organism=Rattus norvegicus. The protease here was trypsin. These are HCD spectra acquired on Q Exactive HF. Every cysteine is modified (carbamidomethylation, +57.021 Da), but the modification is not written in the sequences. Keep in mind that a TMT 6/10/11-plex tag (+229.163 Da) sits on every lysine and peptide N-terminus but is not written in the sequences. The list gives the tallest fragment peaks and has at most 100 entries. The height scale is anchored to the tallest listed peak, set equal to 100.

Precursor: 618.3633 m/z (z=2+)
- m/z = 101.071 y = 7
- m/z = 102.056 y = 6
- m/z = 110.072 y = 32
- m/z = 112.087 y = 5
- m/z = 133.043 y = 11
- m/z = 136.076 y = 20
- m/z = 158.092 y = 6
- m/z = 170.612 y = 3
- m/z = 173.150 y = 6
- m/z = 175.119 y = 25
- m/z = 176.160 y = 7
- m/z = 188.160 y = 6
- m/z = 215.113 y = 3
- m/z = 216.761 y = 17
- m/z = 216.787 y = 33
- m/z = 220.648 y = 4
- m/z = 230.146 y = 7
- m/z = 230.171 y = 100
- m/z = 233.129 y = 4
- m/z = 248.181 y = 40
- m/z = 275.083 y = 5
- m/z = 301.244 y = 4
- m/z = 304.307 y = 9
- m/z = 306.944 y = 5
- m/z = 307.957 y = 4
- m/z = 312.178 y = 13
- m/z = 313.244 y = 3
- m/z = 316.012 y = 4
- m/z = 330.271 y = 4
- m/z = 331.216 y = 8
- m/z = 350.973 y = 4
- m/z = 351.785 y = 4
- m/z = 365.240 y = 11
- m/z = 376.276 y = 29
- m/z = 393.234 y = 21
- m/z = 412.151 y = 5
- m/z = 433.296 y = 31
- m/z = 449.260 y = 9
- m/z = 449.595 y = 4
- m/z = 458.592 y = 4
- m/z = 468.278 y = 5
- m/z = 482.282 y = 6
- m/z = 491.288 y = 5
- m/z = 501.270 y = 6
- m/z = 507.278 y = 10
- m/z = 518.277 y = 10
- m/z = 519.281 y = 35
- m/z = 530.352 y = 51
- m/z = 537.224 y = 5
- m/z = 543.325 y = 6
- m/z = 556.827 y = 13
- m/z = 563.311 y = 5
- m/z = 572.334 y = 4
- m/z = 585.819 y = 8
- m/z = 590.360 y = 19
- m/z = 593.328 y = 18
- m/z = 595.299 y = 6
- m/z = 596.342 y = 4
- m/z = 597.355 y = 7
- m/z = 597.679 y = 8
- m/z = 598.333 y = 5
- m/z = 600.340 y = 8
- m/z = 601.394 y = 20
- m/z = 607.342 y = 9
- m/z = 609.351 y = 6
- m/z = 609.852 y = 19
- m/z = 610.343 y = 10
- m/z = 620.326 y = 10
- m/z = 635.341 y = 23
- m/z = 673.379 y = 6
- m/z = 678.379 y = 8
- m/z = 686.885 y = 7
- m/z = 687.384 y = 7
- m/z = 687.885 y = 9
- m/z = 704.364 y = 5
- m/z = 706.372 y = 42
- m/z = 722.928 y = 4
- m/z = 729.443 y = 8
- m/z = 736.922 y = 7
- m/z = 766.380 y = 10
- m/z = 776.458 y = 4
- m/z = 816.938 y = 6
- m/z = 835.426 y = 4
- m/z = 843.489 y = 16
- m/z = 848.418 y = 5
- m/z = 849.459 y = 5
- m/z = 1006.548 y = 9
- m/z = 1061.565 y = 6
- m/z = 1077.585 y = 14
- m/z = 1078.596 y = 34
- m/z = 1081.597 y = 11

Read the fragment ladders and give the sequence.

With a charge of 2+, the precursor at m/z 618.3633 amounts to 1234.712 Da as a neutral molecule.

From a start of water plus a proton (19.018), the y ions read from the C-terminal end:
y1 376.276: +357.258 = K(+229.16)
y2 433.296: +57.020 = G
y3 530.352: +97.056 = P
y4 601.394: +71.042 = A
y5 729.443: +128.049 = Q
y6 843.489: +114.046 = N
Beyond the last y ion, up to the whole peptide (MH+): 392.23 = Y with the terminal +229.16

Stepping through the b ions from the N-terminus, beginning from a proton (1.007):
b1 393.234: +392.227 = Y with the terminal +229.16
b2 507.278: +114.044 = N
b3 635.341: +128.063 = Q
b4 706.372: +71.031 = A
Mass difference, last b ion to MH+ minus H2O: 511.34 = residues left unassigned

YNQAPGK matches; calculated mass 1234.708 Da.

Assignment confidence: 0.99
Annotated peaks:
imm(Q): 101.071
imm(Y): 136.076
intact tag: 230.171
a1: 365.240
y1: 376.276
b1: 393.234
y2: 433.296
b2: 507.278
y3: 530.352
y4: 601.394
a3: 607.342
p-H2O^2: 609.351
p-NH3^2: 609.852
b3: 635.341
a4: 678.379
b4: 706.372
y5: 729.443
y6: 843.489